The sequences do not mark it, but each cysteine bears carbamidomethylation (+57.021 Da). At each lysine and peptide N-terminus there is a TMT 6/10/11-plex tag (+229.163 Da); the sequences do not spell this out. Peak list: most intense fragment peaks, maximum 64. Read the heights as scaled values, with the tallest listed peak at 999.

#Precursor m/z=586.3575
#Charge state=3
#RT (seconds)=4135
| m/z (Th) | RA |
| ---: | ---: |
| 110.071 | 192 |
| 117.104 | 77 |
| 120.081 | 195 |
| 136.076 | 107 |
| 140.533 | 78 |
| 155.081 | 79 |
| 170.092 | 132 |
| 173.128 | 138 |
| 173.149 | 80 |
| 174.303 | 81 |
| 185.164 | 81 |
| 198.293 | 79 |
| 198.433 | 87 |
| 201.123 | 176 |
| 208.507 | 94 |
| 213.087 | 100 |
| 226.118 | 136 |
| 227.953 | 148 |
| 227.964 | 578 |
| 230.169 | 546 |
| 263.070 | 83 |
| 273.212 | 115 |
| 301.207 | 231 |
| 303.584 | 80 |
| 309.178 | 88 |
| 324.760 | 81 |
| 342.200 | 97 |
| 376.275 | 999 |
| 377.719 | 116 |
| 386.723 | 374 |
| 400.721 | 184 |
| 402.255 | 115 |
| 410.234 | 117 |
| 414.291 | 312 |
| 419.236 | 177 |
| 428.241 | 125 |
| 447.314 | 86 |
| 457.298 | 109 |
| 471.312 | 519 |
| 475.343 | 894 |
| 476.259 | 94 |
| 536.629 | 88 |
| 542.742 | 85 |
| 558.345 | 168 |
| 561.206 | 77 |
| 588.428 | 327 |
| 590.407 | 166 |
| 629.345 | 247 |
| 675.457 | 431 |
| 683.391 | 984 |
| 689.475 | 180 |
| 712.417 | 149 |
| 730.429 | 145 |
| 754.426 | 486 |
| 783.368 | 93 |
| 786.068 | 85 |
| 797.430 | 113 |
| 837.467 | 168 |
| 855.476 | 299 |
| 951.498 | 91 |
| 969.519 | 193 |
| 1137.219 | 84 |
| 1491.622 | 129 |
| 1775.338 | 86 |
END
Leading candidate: ALGPDATNLSLVK
Confidence: high, 99%
Modifications: only the fixed ones
Molecular formula: C73[13C]8H139N17[15N]2O23
Calculated mass: 1756.0500 Da
Explained intensity: 54%
Precursor neutral mass: 1756.051 Da
Order not shown by the fragments: P4-D5
Interpreted peaks: y1 at 376.275, y2 at 475.343, y3 at 588.428, y4 at 675.457, b1 at 301.207, b2 at 414.291, b3 at 471.312, b5 at 683.391, b6 at 754.426, b7 at 855.476, b8 at 969.519, b7-H2O at 837.467, a1 at 273.212, int(GP) at 155.081, int(LS-CO) at 173.128, int(LS) at 201.123, int(PD) at 213.087, intact tag at 230.169

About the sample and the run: In terms of species, the sample is from Drosophila melanogaster. Enzyme used for proteolysis: trypsin. Fragmentation was carried out by HCD, with Orbitrap Fusion as the instrument.